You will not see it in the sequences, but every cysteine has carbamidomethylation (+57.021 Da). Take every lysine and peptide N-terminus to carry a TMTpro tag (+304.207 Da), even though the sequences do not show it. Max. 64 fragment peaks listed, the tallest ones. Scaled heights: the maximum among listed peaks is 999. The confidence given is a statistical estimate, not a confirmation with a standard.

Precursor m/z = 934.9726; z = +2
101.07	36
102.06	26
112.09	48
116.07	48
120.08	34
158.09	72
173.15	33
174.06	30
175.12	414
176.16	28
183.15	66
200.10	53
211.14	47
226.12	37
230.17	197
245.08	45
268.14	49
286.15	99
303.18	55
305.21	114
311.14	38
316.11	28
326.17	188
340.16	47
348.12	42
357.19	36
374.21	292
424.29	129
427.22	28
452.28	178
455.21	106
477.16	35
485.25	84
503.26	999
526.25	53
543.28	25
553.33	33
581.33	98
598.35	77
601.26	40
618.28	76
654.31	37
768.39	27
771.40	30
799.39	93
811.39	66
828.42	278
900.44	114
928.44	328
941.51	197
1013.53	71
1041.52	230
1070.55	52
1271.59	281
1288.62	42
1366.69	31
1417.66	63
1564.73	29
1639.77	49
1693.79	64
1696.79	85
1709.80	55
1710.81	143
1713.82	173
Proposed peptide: FEW(diox)ELPLDEAQR, 0.90
Elemental formula: C78[13C]7H126N18[15N]2O27 | Monoisotopic mass: 1867.9277 Da | Mass error: +1.6 ppm | Bond coverage: 10 of 11 | Source protein: Extended synaptotagmin-1 (ESYT1, Q9BSJ8) | Taxon: Homo sapiens | Measured neutral mass: 1867.931 Da
Fragment assignments: 101.07 is imm(Q), 102.06 is imm(E), 112.09 is imm(R-NH3), 120.08 is imm(F), 158.09 is y1-NH3, 175.12 is y1, 183.15 is int LP-CO, 200.10 is int AQ, 211.14 is int LP, 245.08 is int DE, 286.15 is y2-NH3, 303.18 is y2, 305.21 is whole tag, 316.11 is int DEA, 326.17 is int PLD, 348.12 is int EW(diox), 357.19 is y3-NH3, 374.21 is y3, 424.29 is a1, 452.28 is b1, 455.21 is int PLDE, 477.16 is int EW(diox)E, 485.25 is y4-H2O, 503.26 is y4, 526.25 is int PLDEA, 553.33 is a2, 581.33 is b2, 601.26 is y5-NH3, 618.28 is y5, 654.31 is int PLDEAQ, 771.40 is a3, 799.39 is b3, 811.39 is y7-NH3, 828.42 is y7, 900.44 is a4, 928.44 is b4, 941.51 is y8, 1013.53 is a5, 1041.52 is b5, 1070.55 is y9, 1271.59 is y10-NH3, 1288.62 is y10, 1366.69 is b8, 1417.66 is y11

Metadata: organism=Homo sapiens. Sample details: strain: HepaRG. Protease for the digest: trypsin.